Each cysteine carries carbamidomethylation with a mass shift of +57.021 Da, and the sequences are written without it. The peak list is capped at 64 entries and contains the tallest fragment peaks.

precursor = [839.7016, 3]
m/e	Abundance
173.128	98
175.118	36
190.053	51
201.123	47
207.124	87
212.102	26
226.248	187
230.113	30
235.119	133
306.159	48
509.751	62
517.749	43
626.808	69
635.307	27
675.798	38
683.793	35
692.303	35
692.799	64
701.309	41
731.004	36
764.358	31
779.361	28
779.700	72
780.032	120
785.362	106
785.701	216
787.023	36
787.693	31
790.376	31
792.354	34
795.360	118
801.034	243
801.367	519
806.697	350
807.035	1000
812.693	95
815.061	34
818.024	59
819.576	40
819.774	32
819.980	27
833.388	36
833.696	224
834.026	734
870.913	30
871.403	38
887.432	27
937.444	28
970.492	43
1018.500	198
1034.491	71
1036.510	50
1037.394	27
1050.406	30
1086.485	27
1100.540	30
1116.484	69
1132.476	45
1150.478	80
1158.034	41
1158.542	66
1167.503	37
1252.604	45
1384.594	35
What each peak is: 175.118 y1 +R, 306.159 y2 +M, 1116.484 y10, 675.798 y12^2 +PH, 230.113 b2 +QT, 792.354 b7, 1167.503 b10 +DM[Oxidation]I, 701.309 b12^2 +PH, 1018.500 y10-98, 509.751 y10-98^2, 1252.604 y12-98, 626.808 y12-98^2, 212.102 b2-18, 1037.394 b9-17, 1150.478 b10-17, 1384.594 b12-17, 692.303 b12-18^2, 692.799 b12-17^2, 764.358 a7, 807.035 prec-98^3, 833.696 prec-18^3, 834.026 prec-17^3, 173.128 LS-28 internal, 201.123 LS internal, 207.124 PH-28 internal, 235.119 PH internal
Peptide call: QTTSMDKDM[Oxidation]IPHPTSGS[Phospho]TLSMR - 25%; else QTTSMDKDM[Oxidation]IPHPTS[Phospho]GSTLSMR - 20%; else QTTSMDKDM[Oxidation]IPHPTSGSTLS[Phospho]MR - 20%; else QTTSMDKDM[Oxidation]IPHPTSGST[Phospho]LSMR - 10%; else anything else - 25%
Neutral mass: 2516.083 Da

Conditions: In terms of species, the sample is from Arabidopsis thaliana. Sample details: strain: Col-0; genotype: wild type; material: root; treatment: abscisic acid (ABA); dose: 50 µM; time: 0 min; extract: phosphopeptide enrichment (HAMMOC). Digest: trypsin. Peptides were fragmented with HCD and the spectra were recorded on Q Exactive.